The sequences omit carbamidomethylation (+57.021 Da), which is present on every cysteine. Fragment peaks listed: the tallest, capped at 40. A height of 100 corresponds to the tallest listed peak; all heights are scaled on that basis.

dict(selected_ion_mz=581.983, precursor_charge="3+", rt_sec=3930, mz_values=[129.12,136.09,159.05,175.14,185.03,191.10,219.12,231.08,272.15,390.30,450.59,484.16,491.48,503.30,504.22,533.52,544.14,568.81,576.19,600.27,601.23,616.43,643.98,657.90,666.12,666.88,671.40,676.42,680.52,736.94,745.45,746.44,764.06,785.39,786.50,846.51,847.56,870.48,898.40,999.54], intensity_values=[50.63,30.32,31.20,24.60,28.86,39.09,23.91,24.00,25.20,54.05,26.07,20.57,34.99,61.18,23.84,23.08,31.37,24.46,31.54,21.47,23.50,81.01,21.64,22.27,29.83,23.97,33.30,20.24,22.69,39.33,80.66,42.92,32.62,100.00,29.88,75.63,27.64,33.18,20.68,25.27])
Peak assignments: 175.14 [y1 +R], 390.30 [y3 +NT], 503.30 [y4 +I], 616.43 [y5 +L], 745.45 [y6 +E], 846.51 [y7 +T], 680.52 [y12 2+], 736.94 [y13 2+ +L], 272.15 [b2 +DR], 671.40 [b6], 898.40 [b8 +NL], 999.54 [b9 +T], 491.48 [b9-H2O 2+], 785.39 [b7 or b14 2+], 576.19 [p-H2O 3+], 504.22 [y4 iso1], 746.44 [y6 iso1], 847.56 [y7 iso1]
Leading candidate: DRLQTGNLTELINTR, probability 0.99
Calculated monoisotopic mass: 1742.9275 Da | Bonds covered: 9 of 14 | Precursor neutral mass: 1742.927 Da | Stretches of unproven order: D1-R2, Q4-G6, N7-L8, N13-T14

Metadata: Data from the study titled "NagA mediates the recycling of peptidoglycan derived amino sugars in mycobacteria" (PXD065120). This one is from Mycolicibacterium smegmatis. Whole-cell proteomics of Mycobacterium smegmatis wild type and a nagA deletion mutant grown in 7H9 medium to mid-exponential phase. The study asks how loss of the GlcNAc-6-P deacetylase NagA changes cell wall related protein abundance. The sample: material: whole cells; medium: Middlebrook 7H9; time: mid-exponential phase (OD600 0.8); genotype: nagA deletion mutant. Digestion enzyme: trypsin. Mass spectrometer used: Orbitrap Fusion. Fragment masses are of low resolution, good to about 0.5 m/z.